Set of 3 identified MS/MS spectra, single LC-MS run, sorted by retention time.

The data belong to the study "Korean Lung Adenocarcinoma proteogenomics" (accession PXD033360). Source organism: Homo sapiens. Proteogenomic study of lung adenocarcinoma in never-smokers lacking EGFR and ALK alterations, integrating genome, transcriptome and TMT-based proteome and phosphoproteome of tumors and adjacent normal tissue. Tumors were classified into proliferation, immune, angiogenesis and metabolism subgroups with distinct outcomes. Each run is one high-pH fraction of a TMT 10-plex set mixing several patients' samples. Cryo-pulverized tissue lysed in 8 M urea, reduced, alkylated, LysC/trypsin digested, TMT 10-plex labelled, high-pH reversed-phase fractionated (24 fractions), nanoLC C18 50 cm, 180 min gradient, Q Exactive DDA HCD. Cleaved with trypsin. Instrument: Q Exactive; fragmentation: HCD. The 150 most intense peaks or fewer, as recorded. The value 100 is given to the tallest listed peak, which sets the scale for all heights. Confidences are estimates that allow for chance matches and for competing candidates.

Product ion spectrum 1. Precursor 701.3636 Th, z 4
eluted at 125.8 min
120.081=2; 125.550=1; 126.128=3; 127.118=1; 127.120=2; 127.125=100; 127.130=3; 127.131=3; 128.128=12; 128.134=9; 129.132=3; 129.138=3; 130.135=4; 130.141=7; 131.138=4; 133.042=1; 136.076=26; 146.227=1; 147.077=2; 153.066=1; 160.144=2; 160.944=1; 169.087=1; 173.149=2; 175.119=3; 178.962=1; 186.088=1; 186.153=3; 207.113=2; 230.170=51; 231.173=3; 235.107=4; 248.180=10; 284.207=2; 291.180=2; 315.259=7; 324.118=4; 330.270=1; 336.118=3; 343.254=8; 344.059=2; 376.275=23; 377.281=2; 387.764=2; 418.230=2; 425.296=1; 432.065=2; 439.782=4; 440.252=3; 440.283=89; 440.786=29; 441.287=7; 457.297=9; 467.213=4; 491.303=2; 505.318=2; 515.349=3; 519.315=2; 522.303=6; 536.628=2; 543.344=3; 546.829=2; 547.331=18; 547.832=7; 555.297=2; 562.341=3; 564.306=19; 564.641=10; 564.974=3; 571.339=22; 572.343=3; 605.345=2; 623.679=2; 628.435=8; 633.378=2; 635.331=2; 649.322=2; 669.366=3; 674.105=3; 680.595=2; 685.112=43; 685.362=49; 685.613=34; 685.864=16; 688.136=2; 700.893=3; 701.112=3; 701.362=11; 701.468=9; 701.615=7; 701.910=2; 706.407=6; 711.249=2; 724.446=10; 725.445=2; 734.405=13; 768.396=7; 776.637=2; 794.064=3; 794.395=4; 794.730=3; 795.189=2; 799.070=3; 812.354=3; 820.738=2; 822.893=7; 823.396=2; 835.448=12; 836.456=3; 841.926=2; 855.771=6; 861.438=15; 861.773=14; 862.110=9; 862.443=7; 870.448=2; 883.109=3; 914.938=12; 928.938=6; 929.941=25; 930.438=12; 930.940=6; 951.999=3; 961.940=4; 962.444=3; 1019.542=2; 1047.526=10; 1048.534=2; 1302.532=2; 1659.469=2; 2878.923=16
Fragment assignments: 376.275 is y(1) +K[+229.1629], 440.283 is y(5)++, 547.331 is y(7)++ +VD, 669.366 is y(9)++ +ED, 536.628 is y(11)+++ +NR, 343.254 is b(1) +[+229.1629]-I, 457.297 is b(2) +N, 571.339 is b(3) +N, 734.405 is b(4) +Y, 835.448 is b(5) +T, 1047.526 is b(7) +PD, 961.940 is b(14)++, 515.349 is y(2)-NH3, 628.435 is y(3)-NH3, 315.259 is a(1), 543.344 is a(3), 706.407 is a(4), 685.112 is prec-CH4SO++++, 701.112 is prec++++, 136.076 is immonium Y, 230.170 is cleaved tag, 126.128 is reporter ion, 127.120 is reporter ion, 127.125 is reporter ion, 127.130 is reporter ion, 127.131 is reporter ion, 128.128 is reporter ion, 128.134 is reporter ion, 129.132 is reporter ion, 129.138 is reporter ion, 130.135 is reporter ion, 130.141 is reporter ion, 131.138 is reporter ion, 231.173 is cleaved tag M+1, 377.281 is y(1) M+1, 440.786 is y(5)++ M+1, 441.287 is y(5)++ M+2, 547.832 is y(7)++ M+1, 572.343 is b(3) M+1, 685.362 is prec-CH4SO++++ M+1, 685.613 is prec-CH4SO++++ M+2, 685.864 is prec-CH4SO++++ M+3, 701.362 is prec++++ M+1, 701.615 is prec++++ M+2, 836.456 is b(5) M+1, 962.444 is b(14)++ M+1, 1048.534 is b(7) M+1
Best candidate: [+229.1629]-INNYTPDM[+15.9949]NREDVDYAIRK[+229.1629] isolated at M+1 (confidence 0.98)
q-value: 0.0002 | Order not shown by the fragments: P6-D7, N9-R10, E11-D12, V13-D14, Y15-R18

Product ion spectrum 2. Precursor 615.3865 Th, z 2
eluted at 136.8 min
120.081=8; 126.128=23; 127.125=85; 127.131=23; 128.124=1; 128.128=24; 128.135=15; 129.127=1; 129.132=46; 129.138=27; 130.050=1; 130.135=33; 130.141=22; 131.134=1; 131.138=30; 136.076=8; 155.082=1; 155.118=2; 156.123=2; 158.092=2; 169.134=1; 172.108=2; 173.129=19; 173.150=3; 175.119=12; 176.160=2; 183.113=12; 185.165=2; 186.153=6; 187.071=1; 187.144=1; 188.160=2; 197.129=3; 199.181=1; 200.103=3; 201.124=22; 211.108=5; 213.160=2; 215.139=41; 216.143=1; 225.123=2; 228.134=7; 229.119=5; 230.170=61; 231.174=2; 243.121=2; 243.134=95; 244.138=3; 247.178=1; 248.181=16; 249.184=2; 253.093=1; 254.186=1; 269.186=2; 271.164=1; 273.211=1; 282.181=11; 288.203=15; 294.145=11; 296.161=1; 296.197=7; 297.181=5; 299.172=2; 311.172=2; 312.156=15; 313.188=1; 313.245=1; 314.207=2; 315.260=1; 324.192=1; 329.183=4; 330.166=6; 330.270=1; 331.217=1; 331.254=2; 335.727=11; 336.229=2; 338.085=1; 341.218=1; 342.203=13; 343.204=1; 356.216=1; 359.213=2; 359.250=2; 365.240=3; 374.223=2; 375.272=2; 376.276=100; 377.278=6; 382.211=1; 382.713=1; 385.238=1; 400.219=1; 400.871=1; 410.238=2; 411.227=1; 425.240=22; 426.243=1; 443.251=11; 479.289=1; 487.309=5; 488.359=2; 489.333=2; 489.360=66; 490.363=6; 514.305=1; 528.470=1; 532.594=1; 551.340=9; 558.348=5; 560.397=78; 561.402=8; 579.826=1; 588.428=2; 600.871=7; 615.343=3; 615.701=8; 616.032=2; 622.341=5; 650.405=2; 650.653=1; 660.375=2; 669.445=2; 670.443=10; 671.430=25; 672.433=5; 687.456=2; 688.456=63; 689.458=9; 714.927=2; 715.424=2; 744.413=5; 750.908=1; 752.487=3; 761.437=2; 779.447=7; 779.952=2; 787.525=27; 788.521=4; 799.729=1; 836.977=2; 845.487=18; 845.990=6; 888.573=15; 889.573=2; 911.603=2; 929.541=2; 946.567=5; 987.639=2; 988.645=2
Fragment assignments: 376.276 is y(1) +K[+229.1629], 489.360 is y(2) +L, 560.397 is y(3) +A, 688.456 is y(4) +Q, 787.525 is y(5) +V, 888.573 is y(6) +T, 987.639 is y(7) +V, 243.134 is b(2) +LE, 342.203 is b(3) +V, 443.251 is b(4) +T, 359.250 is y(1)-NH3, 670.443 is y(4)-H2O, 671.430 is y(4)-NH3, 225.123 is b(2)-H2O, 324.192 is b(3)-H2O, 425.240 is b(4)-H2O, 215.139 is a(2), 314.207 is a(3), 172.108 is internal QA-CO, 173.129 is internal VT-CO, 183.113 is internal VT-H2O, 200.103 is internal QA, 201.124 is internal VT, 211.108 is internal EV-H2O, 228.134 is internal VQ, 229.119 is internal EV, 299.172 is internal VQA, 311.172 is internal TVQ-H2O, 312.156 is internal EVT-H2O, 313.188 is internal QAL, 329.183 is internal TVQ, 330.166 is internal EVT, 400.219 is internal TVQA, 230.170 is cleaved tag, 126.128 is reporter ion, 127.125 is reporter ion, 127.131 is reporter ion, 128.124 is reporter ion, 128.128 is reporter ion, 128.135 is reporter ion, 129.127 is reporter ion, 129.132 is reporter ion, 129.138 is reporter ion, 130.135 is reporter ion, 130.141 is reporter ion, 131.134 is reporter ion, 131.138 is reporter ion, 216.143 is a(2) M+1, 231.174 is cleaved tag M+1, 244.138 is b(2) M+1, 343.204 is b(3) M+1, 377.278 is y(1) M+1, 426.243 is b(4)-H2O M+1, 490.363 is y(2) M+1, 561.402 is y(3) M+1, 672.433 is y(4)-NH3 M+1, 689.458 is y(4) M+1, 788.521 is y(5) M+1, 889.573 is y(6) M+1, 988.645 is y(7) M+1
Best candidate: LEVTVQALK[+229.1629] (confidence 0.99)
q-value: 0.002 | Order not shown by the fragments: L1-E2

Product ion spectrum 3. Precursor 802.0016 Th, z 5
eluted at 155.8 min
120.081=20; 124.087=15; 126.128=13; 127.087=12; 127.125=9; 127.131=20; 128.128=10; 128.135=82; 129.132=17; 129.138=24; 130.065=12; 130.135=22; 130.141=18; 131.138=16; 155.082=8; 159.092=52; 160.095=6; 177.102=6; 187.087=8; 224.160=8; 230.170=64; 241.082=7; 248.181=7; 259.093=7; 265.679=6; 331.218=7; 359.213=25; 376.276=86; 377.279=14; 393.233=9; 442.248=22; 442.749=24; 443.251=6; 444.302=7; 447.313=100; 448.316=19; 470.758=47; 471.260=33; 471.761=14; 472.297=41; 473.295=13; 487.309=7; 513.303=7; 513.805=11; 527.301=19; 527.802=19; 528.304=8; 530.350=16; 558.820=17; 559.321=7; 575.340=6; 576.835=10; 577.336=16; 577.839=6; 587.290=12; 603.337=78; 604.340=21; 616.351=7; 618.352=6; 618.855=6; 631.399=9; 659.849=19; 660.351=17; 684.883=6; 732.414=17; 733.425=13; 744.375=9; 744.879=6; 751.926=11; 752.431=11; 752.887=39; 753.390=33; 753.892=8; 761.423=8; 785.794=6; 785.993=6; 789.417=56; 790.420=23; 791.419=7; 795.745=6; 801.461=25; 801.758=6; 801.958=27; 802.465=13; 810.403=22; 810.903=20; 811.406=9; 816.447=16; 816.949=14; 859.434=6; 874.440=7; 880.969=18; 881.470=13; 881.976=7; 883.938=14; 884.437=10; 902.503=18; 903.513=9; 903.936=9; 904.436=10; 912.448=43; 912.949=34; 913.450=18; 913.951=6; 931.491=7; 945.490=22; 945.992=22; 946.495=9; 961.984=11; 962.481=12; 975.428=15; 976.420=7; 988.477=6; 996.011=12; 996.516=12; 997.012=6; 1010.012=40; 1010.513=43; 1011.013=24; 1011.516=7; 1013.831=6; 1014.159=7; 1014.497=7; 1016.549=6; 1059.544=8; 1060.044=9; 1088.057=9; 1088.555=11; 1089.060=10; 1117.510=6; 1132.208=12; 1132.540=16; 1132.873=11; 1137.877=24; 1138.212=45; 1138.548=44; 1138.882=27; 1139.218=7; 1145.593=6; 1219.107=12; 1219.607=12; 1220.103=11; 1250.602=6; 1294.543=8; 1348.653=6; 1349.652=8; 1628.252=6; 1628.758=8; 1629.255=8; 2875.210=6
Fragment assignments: 376.276 is y(1) +K[+229.1629], 447.313 is y(2) +A, 224.160 is y(2)++, 359.213 is b(1) +[+229.1629]-E, 472.297 is b(2) +L, 603.337 is b(3) +M, 789.417 is b(4) +W, 902.503 is b(5) +L, 1016.549 is b(6) +N, 1145.593 is b(7) +E, 751.926 is b(8)++ +K[+229.1629], 816.447 is b(9)++ +E, 880.969 is b(10)++ +E, 945.490 is b(11)++ +E, 1010.012 is b(12)++ +E, 1059.544 is b(13)++ +V, 1088.057 is b(14)++ +G, 1219.107 is b(16)++ +FD, 530.350 is y(3)-H2O, 265.679 is y(3)-H2O++, 631.399 is y(4)-CH4SO, 331.218 is a(1), 444.302 is a(2), 575.340 is a(3), 761.423 is a(4), 241.082 is internal EE-H2O, 259.093 is internal EE, 487.309 is internal EK[+229.1629], 616.351 is internal EK[+229.1629]E, 120.081 is immonium F, 159.092 is immonium W, 230.170 is cleaved tag, 126.128 is reporter ion, 127.125 is reporter ion, 127.131 is reporter ion, 128.128 is reporter ion, 128.135 is reporter ion, 129.132 is reporter ion, 129.138 is reporter ion, 130.135 is reporter ion, 130.141 is reporter ion, 131.138 is reporter ion, 160.095 is immonium W M+1, 377.279 is y(1) M+1, 448.316 is y(2) M+1, 604.340 is b(3) M+1, 752.431 is b(8)++ M+1, 790.420 is b(4) M+1, 791.419 is b(4) M+2, 816.949 is b(9)++ M+1, 881.470 is b(10)++ M+1, 881.976 is b(10)++ M+2, 903.513 is b(5) M+1, 945.992 is b(11)++ M+1, 946.495 is b(11)++ M+2, 1010.513 is b(12)++ M+1, 1011.013 is b(12)++ M+2, 1011.516 is b(12)++ M+3, 1060.044 is b(13)++ M+1, 1088.555 is b(14)++ M+1, 1089.060 is b(14)++ M+2, 1219.607 is b(16)++ M+1, 1220.103 is b(16)++ M+2
Best candidate: [+229.1629]-ELMWLNEK[+229.1629]EEEEVGFDWSDRNTNM[+15.9949]TAK[+229.1629] isolated at M+1 (confidence 0.90); alternatively [+229.1629]-ELMWLNEK[+229.1629]EEEEVGFDW[+15.9949]SDRNTNMTAK[+229.1629] isolated at M+1 (confidence 0.05)
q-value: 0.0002 | Order not shown by the fragments: F15-D16, W17-T25